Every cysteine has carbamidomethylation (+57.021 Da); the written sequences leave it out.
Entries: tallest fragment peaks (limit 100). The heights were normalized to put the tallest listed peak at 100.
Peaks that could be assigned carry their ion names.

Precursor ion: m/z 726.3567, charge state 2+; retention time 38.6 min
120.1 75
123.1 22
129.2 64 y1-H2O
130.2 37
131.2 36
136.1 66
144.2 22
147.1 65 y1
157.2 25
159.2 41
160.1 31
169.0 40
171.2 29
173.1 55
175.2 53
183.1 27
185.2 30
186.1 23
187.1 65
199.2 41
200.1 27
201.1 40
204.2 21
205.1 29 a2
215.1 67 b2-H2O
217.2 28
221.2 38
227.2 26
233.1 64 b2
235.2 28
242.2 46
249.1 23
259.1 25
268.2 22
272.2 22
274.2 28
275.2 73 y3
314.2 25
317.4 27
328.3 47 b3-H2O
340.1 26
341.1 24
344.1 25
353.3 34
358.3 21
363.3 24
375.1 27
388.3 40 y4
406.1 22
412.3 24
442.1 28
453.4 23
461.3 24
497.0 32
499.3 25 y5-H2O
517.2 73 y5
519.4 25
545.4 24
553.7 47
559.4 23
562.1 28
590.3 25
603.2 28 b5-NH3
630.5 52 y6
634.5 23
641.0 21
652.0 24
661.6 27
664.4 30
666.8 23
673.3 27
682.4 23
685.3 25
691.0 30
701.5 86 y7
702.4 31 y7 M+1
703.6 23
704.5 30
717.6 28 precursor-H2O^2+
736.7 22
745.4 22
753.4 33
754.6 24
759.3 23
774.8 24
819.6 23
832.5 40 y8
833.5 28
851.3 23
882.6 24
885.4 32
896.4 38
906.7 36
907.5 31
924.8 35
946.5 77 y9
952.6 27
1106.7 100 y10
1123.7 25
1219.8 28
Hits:
1. MTICNMAIEIGAK (0.99)
Modified residues: only the fixed ones | Monoisotopic mass: 1450.6982 Da | Mass error: +0.4 ppm | Bonds covered: 10 of 12 | Source protein: 3-isopropylmalate dehydratase large subunit (leuC, P56934)

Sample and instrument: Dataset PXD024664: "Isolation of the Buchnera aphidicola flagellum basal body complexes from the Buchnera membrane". The sample originates from Buchnera aphidicola str. APS (Acyrthosiphon pisum). Buchnera cells isolated from pea aphids, lysed (lysozyme, EDTA, Triton, DNase), pH 10, 5000g spins, 30,000g pellet in TET buffer; SDS-PAGE bands excised; C18 nanoLC-MS/MS on Orbitrap Fusion, HCD; SEQUEST/Proteome Discoverer. Conditions of this sample: strain: APS (symbiont of Acyrthosiphon pisum); material: Buchnera cells isolated from pea aphids; host: Acyrthosiphon pisum line LSR1, 4th instar. Cleavage enzyme: trypsin. The instrument in this experiment was Orbitrap Fusion. MS2 resolution: low (0.5 m/z tolerance).